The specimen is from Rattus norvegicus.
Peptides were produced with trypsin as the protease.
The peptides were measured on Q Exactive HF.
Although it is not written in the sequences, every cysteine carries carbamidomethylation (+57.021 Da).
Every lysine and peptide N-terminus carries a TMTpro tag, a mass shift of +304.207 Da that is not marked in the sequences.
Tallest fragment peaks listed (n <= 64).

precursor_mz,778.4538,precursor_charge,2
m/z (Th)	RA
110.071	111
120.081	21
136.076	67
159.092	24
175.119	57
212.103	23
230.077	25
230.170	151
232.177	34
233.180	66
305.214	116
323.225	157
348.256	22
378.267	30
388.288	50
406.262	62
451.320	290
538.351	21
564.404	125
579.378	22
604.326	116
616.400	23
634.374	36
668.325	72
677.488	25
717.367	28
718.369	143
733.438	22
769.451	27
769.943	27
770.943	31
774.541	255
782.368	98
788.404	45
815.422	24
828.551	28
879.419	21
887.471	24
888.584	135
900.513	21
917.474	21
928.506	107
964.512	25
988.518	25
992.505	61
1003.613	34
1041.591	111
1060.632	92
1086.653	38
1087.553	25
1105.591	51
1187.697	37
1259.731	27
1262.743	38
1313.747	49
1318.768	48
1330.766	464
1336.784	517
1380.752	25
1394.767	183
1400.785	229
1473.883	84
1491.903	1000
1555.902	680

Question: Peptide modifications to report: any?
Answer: Yes, the following: oxidation on M2.

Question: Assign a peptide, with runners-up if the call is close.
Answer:
#1 TM[+15.9949]DNPLLK: 99%

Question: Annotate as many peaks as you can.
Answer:
1555.902 → prec
451.320 → y1
774.541 → y4
718.369 → b4-CH4SO
888.584 → y5
564.404 → y2
604.326 → b3-CH4SO
305.214 → intact tag
1041.591 → b7-CH4SO
928.506 → b6-CH4SO
782.368 → b4
668.325 → b3
406.262 → b1
992.505 → b6
1105.591 → b7
1086.653 → y7-CH4SO
1003.613 → y6
378.267 → a1
769.943 → prec-NH3 2+
769.451 → prec-H2O 2+
964.512 → a6
677.488 → y3
815.422 → b5-CH4SO
879.419 → b5